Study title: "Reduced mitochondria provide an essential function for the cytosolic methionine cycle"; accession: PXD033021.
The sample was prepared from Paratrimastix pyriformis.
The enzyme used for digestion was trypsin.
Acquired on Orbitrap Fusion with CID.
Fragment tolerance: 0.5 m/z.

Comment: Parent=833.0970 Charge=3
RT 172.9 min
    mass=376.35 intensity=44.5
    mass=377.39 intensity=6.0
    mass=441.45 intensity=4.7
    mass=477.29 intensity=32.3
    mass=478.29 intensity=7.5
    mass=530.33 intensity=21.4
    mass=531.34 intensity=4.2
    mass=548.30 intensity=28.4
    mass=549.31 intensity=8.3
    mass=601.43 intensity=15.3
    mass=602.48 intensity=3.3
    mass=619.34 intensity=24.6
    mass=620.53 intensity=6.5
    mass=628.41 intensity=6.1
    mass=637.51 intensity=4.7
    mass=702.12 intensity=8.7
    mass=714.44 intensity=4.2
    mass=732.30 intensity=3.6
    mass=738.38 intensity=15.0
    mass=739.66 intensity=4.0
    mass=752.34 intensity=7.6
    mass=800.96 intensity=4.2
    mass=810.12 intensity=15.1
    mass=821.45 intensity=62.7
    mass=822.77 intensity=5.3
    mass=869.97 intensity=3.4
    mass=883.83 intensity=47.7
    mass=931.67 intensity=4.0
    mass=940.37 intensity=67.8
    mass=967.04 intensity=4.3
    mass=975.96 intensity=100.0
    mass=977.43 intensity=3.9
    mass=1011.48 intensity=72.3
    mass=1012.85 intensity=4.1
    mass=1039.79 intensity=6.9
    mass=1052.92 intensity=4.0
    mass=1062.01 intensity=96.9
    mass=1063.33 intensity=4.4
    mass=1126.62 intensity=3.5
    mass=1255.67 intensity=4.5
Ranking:
- (+229.16)-FEMTPYQEFTDFLAATK(+229.16) (0.99)
Mods: a TMT 6/10/11-plex tag on the N-terminus and a TMT 6/10/11-plex tag on K17
Cleavages seen: 12 of 16
From protein: Small ribosomal subunit protein uS5 (PAPYR_3438, A0ABQ9YN29)
Taxon: Paratrimastix pyriformis
Residues whose order the peaks leave open: F1-M3, P5-Q7
Peak annotations:
    mass=376.35 intensity=44.5 annotation=y1
    mass=377.39 intensity=6.0 annotation=unknown
    mass=441.45 intensity=4.7 annotation=unknown
    mass=477.29 intensity=32.3 annotation=y2
    mass=478.29 intensity=7.5 annotation=unknown
    mass=530.33 intensity=21.4 annotation=y3-H2O
    mass=531.34 intensity=4.2 annotation=unknown
    mass=548.30 intensity=28.4 annotation=y3 or y8^2
    mass=549.31 intensity=8.3 annotation=unknown
    mass=601.43 intensity=15.3 annotation=y4-H2O
    mass=602.48 intensity=3.3 annotation=unknown
    mass=619.34 intensity=24.6 annotation=y4 or b3-H2O
    mass=620.53 intensity=6.5 annotation=unknown
    mass=628.41 intensity=6.1 annotation=b8^2
    mass=637.51 intensity=4.7 annotation=b3
    mass=702.12 intensity=8.7 annotation=b9^2
    mass=714.44 intensity=4.2 annotation=y5-H2O
    mass=732.30 intensity=3.6 annotation=y5
    mass=738.38 intensity=15.0 annotation=b4
    mass=739.66 intensity=4.0 annotation=unknown
    mass=752.34 intensity=7.6 annotation=b10^2
    mass=800.96 intensity=4.2 annotation=b11-H2O^2
    mass=810.12 intensity=15.1 annotation=b11^2
    mass=821.45 intensity=62.7 annotation=unknown
    mass=822.77 intensity=5.3 annotation=unknown
    mass=869.97 intensity=3.4 annotation=unknown
    mass=883.83 intensity=47.7 annotation=b12^2
    mass=931.67 intensity=4.0 annotation=unknown
    mass=940.37 intensity=67.8 annotation=b13^2
    mass=967.04 intensity=4.3 annotation=unknown
    mass=975.96 intensity=100.0 annotation=b14^2
    mass=977.43 intensity=3.9 annotation=unknown
    mass=1011.48 intensity=72.3 annotation=unknown
    mass=1012.85 intensity=4.1 annotation=unknown
    mass=1039.79 intensity=6.9 annotation=unknown
    mass=1052.92 intensity=4.0 annotation=unknown
    mass=1062.01 intensity=96.9 annotation=unknown
    mass=1063.33 intensity=4.4 annotation=unknown
    mass=1126.62 intensity=3.5 annotation=b7
    mass=1255.67 intensity=4.5 annotation=b8